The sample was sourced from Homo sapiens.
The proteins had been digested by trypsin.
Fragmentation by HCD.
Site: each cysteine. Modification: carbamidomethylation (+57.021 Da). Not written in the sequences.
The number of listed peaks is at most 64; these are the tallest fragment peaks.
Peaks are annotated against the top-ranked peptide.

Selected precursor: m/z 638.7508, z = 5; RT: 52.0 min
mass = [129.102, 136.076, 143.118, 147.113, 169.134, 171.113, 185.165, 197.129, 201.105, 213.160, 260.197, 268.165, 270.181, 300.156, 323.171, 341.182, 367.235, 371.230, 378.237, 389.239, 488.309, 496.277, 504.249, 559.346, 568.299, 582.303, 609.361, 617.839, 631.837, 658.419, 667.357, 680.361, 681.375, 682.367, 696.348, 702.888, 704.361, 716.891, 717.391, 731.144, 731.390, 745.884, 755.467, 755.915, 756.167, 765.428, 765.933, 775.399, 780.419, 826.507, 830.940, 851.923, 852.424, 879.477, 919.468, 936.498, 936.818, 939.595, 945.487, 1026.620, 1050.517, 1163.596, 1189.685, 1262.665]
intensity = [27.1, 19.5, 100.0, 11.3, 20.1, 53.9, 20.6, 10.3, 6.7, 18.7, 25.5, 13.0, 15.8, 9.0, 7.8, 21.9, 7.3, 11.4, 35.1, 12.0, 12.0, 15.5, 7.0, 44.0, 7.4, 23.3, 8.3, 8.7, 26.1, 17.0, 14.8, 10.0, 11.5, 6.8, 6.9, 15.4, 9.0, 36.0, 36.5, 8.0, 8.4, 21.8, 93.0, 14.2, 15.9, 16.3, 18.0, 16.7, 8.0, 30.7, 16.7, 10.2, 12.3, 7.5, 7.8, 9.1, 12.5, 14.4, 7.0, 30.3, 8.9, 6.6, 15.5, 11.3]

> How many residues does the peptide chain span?
It contains 30 residues.

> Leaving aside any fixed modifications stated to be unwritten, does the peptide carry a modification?
No, nothing to report.

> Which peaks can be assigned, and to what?
147.113 [y1]; 260.197 [y2]; 389.239 [y3]; 488.309 [y4]; 559.346 [y5]; 658.419 [y6]; 755.467 [y7]; 378.237 [y7²⁺]; 826.507 [y8]; 939.595 [y9]; 1026.620 [y10]; 1189.685 [y11]; 780.419 [y22³⁺]; 936.498 [y26³⁺]; 171.113 [b2]; 270.181 [b3]; 667.357 [b13²⁺]; 716.891 [b14²⁺]; 830.940 [b16²⁺]; 129.102 [y1-H2O]; 371.230 [y3-H2O]; 143.118 [a2]; 169.134 [internal-VP-CO]; 185.165 [internal-VL-CO]; 197.129 [internal-VP]; 213.160 [internal-VL]; 268.165 [internal-APV]; 300.156 [internal-AVE]; 341.182 [internal-PDK]; 367.235 [internal-PVAV]; 496.277 [internal-PVAVE]; 504.249 [internal-PDKY]; 609.361 [internal-PVAVEL]; 704.361 [internal-PDKYSL]; 136.076 [imm(Y)]; 717.391 [b14²⁺+i]

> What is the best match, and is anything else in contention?
AVVLMSHLGRPDGVPMPDKYSLAPVAVELK
Chance of being right: 99%
Other possibilities: none found